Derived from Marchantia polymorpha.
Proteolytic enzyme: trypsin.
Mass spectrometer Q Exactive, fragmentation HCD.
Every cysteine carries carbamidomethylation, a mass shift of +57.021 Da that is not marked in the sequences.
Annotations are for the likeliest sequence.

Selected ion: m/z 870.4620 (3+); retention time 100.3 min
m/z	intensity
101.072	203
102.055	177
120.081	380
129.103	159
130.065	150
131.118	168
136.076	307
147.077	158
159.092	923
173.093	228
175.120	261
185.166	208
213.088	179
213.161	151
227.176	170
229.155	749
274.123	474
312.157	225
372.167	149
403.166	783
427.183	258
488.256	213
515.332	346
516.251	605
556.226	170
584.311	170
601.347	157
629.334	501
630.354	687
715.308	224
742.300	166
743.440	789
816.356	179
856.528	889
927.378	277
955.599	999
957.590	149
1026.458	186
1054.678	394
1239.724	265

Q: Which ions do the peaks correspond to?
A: immonium Q (101.072) | immonium E (102.055) | immonium W (159.092) | y1+ (175.120) | VL-CO internal (185.166) | PD internal (213.088) | VL internal (213.161) | LL internal (227.176) | b2+ (274.123) | PDV internal (312.157) | WGQ internal (372.167) | b3+ (403.166) | PDVD internal (427.183) | a4+ (488.256) | y4+ (515.332) | b4+ (516.251) | PDVDE internal (556.226) | b5+ (629.334) | y5+ (630.354) | y6+ (743.440) | y7+ (856.528) | y8+ (955.599)

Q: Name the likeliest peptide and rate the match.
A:
#1 LCELLPDVDEWGQVVLIDNLLR | 99%

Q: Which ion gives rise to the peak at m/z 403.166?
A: Peak at m/z 403.166, assigned b3+: the first 3 residues (LCE), charge 1+.